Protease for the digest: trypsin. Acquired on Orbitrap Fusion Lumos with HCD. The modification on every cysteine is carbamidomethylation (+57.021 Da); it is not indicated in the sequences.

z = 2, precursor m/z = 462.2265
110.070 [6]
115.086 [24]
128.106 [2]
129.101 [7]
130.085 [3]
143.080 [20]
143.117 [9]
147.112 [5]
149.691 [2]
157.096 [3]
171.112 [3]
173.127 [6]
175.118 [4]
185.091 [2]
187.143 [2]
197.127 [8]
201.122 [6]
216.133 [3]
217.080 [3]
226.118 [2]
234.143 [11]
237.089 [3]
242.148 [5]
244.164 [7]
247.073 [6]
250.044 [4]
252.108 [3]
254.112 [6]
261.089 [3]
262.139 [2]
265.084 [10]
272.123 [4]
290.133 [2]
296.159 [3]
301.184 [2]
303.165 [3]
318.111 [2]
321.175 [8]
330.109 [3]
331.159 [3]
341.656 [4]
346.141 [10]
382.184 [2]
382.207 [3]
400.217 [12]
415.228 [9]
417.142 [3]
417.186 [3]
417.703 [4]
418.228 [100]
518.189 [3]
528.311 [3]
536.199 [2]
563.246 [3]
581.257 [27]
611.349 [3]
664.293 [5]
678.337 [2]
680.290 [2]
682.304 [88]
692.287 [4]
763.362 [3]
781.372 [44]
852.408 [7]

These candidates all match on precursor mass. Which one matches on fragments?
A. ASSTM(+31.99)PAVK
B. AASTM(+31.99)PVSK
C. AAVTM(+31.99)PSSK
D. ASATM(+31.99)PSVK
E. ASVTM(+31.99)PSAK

It is C, AAVTM(+31.99)PSSK.

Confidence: 90%
Fragment matches: a2 (115.09) | y1-18 (129.10) | y1-17 (130.09) | b2 (143.08) | AV-28 internal (143.12) | y1 (147.11) | PS-28 internal (157.10) | AV internal (171.11) | VT-28 internal (173.13) | PS internal (185.09) | VT internal (201.12) | y2-18 (216.13) | y2 (234.14) | TM(+31.99)-28 internal (237.09) | b3 (242.15) | TM(+31.99)-18 internal (247.07) | PSS-18 internal (254.11) | M(+31.99)P internal (261.09) | TM(+31.99) internal (265.08) | PSS internal (272.12) | y3-18 (303.17) | y3 (321.18) | y6(2+) (341.66) | y7-18(2+) (382.18) | y4-18 (400.22) | y8-18(2+) (417.70) | y4 (418.23) | y5-18 (563.25) | y5 (581.26) | y6-18 (664.29) | y6 (682.30) | y7-18 (763.36) | y7 (781.37) | y8 (852.41)